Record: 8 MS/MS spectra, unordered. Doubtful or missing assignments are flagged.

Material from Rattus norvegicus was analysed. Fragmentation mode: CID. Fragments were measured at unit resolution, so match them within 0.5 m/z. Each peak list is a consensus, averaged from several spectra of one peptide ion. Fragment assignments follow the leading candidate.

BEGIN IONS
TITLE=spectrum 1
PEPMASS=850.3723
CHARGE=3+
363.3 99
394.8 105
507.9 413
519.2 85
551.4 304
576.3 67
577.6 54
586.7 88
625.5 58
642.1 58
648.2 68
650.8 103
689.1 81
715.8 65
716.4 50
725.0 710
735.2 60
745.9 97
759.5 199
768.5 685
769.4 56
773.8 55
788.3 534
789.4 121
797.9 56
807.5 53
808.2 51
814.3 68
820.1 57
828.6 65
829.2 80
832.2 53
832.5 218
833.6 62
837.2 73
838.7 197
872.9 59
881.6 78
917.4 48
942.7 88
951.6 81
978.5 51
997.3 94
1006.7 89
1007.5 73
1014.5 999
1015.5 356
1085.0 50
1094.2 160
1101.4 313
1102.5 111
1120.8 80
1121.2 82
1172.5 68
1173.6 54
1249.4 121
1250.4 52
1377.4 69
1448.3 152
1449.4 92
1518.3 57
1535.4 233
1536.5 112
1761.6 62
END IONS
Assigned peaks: 363.3 is y3; 576.3 is y6; 788.3 is y8; 394.8 is y8^2; 917.4 is y9; 1014.5 is y10; 507.9 is y10^2; 1101.4 is y11; 551.4 is y11^2; 1172.5 is y12; 586.7 is y12^2; 650.8 is y13^2; 951.6 is y19^2; 648.2 is b5; 1249.4 is b11; 1377.4 is b12; 689.1 is b12^2; 1448.3 is b13; 725.0 is b13^2; 1535.4 is b14; 768.5 is b14^2; 1761.6 is b16; 881.6 is b16^2; 1094.2 is b21^2; 997.3 is y10-NH3; 715.8 is b13-H2O^2; 759.5 is b14-H2O^2; 1085.0 is b21-H2O^2; 519.2 is y5 or b4; 942.7 is y19-H2O^2 or y19-NH3^2; 1120.8 is y22-H2O^2 or y22-NH3^2; 789.4 is y8 isotope; 1015.5 is y10 isotope; 1102.5 is y11 isotope; 1173.6 is y12 isotope; 1250.4 is b11 isotope; 1449.4 is b13 isotope; 1536.5 is b14 isotope
Candidate peptides:
  YQNLENDEDGAQASPEPDGGVSTR: very high

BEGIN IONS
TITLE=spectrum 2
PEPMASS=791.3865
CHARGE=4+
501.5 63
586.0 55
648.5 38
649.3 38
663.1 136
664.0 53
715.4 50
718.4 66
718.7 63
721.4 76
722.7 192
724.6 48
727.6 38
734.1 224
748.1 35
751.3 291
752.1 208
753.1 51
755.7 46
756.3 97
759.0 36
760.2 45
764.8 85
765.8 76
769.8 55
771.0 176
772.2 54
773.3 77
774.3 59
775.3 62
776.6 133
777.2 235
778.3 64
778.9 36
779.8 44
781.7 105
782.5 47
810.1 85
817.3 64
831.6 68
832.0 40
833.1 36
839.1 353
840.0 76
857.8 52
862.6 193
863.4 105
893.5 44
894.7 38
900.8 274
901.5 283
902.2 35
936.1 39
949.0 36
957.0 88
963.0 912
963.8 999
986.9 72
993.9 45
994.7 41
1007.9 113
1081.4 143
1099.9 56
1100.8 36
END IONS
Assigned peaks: 751.3 is y13^2; 663.1 is y17^3; 734.1 is y19^3; 810.1 is y21^3; 839.1 is y22^3; 900.8 is y24^3; 963.0 is y25^3; 649.3 is b5; 862.6 is y7 or y23^3
Candidate peptides:
  YLWDASVEPDPEKMPSFPPNYGLPERK: high

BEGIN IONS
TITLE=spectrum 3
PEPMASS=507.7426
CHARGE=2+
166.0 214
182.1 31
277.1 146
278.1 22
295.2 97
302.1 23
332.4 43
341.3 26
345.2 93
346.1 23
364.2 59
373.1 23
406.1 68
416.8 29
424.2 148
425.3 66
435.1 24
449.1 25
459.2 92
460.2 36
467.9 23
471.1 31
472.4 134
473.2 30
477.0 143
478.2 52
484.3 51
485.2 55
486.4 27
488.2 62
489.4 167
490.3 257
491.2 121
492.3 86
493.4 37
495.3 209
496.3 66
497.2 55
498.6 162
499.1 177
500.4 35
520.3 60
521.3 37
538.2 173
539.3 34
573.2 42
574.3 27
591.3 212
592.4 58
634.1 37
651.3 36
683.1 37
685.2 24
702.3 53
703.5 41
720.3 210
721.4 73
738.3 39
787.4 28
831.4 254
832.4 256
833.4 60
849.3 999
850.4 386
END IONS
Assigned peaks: 166.0 is y1; 295.2 is y2; 424.2 is y3; 538.2 is y4; 651.3 is y5; 738.3 is y6; 277.1 is b2; 364.2 is b3; 591.3 is b5; 720.3 is b6; 849.3 is b7; 406.1 is y3-H2O; 459.2 is b4-H2O; 573.2 is b5-H2O; 702.3 is b6-H2O; 831.4 is b7-H2O; 832.4 is b7-NH3; 498.6 is precursor-H2O^2; 460.2 is b4-H2O isotope; 539.3 is y4 isotope; 592.4 is b5 isotope; 721.4 is b6 isotope; 850.4 is b7 isotope
Candidate peptides:
  YLSLNEEF: very high

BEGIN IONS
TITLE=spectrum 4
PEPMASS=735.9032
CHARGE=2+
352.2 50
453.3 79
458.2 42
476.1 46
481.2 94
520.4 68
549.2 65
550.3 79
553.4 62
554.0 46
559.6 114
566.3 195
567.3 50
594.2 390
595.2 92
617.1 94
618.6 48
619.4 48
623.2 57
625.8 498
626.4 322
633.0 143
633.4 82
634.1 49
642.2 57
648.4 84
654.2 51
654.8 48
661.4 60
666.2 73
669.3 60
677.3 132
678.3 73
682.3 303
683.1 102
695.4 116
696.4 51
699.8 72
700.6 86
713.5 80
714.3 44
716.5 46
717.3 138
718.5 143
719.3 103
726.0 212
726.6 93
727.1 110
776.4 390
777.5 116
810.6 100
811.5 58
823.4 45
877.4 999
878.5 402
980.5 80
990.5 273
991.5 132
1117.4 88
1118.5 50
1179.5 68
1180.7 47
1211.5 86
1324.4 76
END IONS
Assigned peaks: 520.4 is y4; 648.4 is y5; 776.4 is y7; 877.4 is y8; 990.5 is y9; 625.8 is y11^2; 481.2 is b4; 594.2 is b5; 695.4 is b6; 823.4 is b8; 1211.5 is b11; 677.3 is b6-H2O; 566.3 is a5; 595.2 is b5 isotope; 678.3 is b6-H2O isotope; 696.4 is b6 isotope; 777.5 is y7 isotope; 878.5 is y8 isotope; 991.5 is y9 isotope
Candidate peptides:
  YGPYITGAQFILK: very high

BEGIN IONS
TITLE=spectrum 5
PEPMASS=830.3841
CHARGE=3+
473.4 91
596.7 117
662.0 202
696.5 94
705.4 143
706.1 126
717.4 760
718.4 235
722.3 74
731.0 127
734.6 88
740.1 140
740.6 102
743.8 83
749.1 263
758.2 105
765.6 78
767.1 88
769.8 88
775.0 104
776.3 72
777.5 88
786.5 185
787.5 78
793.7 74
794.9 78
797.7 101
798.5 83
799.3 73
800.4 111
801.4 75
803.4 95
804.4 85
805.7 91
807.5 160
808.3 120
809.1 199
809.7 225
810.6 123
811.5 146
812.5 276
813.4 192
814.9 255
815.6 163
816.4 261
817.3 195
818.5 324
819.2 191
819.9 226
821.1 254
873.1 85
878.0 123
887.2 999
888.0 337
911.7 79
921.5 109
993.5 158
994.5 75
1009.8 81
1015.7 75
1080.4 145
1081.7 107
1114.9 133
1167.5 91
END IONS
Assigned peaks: 473.4 is y5; 717.4 is y7; 993.5 is y9; 1080.4 is y10; 1167.5 is y11; 911.7 is y16^2; 1015.7 is y18^2; 1114.9 is y21^2; 776.3 is y22^3; 662.0 is b12^2; 749.1 is b14^2; 887.2 is b16^2; 718.4 is y7 isotope; 994.5 is y9 isotope
Candidate peptides:
  YPAGAHAPHC(+57.02)EMSSYIPFPASAK: high

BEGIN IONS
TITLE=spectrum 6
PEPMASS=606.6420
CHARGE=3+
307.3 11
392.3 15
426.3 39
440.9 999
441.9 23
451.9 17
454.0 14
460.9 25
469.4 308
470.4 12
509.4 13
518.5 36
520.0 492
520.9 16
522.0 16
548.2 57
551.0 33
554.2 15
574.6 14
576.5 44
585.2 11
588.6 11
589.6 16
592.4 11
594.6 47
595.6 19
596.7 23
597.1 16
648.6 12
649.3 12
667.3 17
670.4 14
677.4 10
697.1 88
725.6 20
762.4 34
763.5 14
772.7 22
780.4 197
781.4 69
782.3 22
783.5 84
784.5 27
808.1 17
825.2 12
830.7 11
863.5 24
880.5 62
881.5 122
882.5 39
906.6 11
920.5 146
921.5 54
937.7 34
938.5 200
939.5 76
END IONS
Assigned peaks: 880.5 is y7; 440.9 is y7^2; 469.4 is y8^2; 520.0 is y9^2; 780.4 is b6; 881.5 is b7; 938.5 is b8; 920.5 is b8-H2O or y8-NH3; 781.4 is b6 isotope; 882.5 is b7 isotope; 939.5 is b8 isotope
Candidate peptides:
  YHKTIHTGTKPFECR: moderate

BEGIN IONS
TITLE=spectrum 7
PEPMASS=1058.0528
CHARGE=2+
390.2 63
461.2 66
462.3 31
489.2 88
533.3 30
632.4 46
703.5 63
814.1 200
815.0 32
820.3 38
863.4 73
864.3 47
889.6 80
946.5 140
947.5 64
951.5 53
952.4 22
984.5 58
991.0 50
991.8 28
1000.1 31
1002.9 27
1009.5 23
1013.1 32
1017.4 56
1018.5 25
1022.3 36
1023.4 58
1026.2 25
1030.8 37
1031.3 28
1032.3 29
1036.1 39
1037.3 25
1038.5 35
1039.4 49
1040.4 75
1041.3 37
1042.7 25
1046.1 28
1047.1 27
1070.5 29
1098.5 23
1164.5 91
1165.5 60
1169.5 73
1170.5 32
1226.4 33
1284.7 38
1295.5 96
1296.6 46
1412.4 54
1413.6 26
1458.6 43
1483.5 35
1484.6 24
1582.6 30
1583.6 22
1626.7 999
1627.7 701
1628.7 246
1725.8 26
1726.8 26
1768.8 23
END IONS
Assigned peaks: 533.3 is y5; 632.4 is y6; 703.5 is y7; 889.6 is y8; 946.5 is y9; 1017.4 is y10; 1164.5 is y11; 1295.5 is y12; 1458.6 is y13; 1626.7 is y15; 814.1 is y15^2; 1725.8 is y16; 863.4 is y16^2; 390.2 is b3; 489.2 is b4; 820.3 is b7; 951.5 is b8; 1098.5 is b9; 1169.5 is b10; 1226.4 is b11; 1483.5 is b13; 1582.6 is b14; 1768.8 is b16; 461.2 is a4; 1070.5 is a9; 947.5 is y9 isotope; 952.4 is b8 isotope; 1018.5 is y10 isotope; 1165.5 is y11 isotope; 1170.5 is b10 isotope; 1296.6 is y12 isotope; 1484.6 is b13 isotope; 1583.6 is b14 isotope; 1627.7 is y15 isotope; 1726.8 is y16 isotope
Candidate peptides:
  YLLVPAYMFAGWAVADSLK: very high

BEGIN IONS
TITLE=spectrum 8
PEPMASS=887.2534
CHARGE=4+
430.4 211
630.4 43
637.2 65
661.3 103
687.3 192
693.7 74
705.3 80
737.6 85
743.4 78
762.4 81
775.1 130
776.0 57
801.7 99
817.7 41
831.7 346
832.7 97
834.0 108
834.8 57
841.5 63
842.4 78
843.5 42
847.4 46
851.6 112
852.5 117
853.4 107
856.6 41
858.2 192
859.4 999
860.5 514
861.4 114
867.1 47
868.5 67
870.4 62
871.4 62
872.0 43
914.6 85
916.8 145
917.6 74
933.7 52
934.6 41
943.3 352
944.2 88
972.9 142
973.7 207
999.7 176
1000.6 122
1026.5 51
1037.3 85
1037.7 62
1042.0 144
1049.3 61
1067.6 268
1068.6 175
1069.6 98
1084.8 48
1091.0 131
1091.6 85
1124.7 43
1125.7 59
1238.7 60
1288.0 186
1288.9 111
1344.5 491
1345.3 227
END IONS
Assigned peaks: 661.3 is y6; 762.4 is y7; 859.4 is y8; 430.4 is y8^2; 737.6 is y14^2; 801.7 is y15^2; 858.2 is y16^2; 914.6 is y17^2; 943.3 is y18^2; 999.7 is y19^2; 1049.3 is y20^2; 1091.0 is y31^3; 1067.6 is b9; 831.7 is b15^2; 916.8 is b17^2; 1037.3 is b19^2; 1288.0 is b24^2; 1344.5 is b25^2; 841.5 is y8-H2O; 860.5 is y8 isotope; 1068.6 is b9 isotope
Candidate peptides:
  YIFPAHLPKPTLAVIGLIKPLGSM(+15.99)IPTGETQAR: very high